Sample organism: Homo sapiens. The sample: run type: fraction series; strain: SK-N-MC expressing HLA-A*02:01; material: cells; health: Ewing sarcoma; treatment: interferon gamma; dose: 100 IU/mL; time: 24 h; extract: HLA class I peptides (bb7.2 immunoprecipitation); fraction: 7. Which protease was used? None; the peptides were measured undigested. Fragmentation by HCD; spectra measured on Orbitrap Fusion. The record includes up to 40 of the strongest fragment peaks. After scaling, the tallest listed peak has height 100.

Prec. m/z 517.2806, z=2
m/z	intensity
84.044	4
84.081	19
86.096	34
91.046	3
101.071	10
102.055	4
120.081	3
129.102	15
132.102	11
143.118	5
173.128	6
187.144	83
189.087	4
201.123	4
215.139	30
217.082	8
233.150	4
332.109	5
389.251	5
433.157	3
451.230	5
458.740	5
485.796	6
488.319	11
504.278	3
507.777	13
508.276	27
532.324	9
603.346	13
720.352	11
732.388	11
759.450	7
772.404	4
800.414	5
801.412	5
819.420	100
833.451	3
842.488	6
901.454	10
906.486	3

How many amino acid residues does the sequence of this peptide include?
A total of 9 residues.

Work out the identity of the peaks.
y4 = 488.32, y5 +D = 603.35, y6 +E = 732.39, y7 +S = 819.42, b2 +TL = 215.14, b8^2 = 458.74, y7-H2O = 801.41, a2 = 187.14, precursor-H2O^2 = 508.28, LS-CO internal = 173.13, SE-CO internal = 189.09, LS internal = 201.12, SE internal = 217.08, SED internal = 332.11, SEDT internal = 433.16, E-H2O immonium = 84.04, L/I immonium = 86.10, E immonium = 102.06

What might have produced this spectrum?
* TLSEDTIRV	high, 99%

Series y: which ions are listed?
y4, y5, y6 and y7.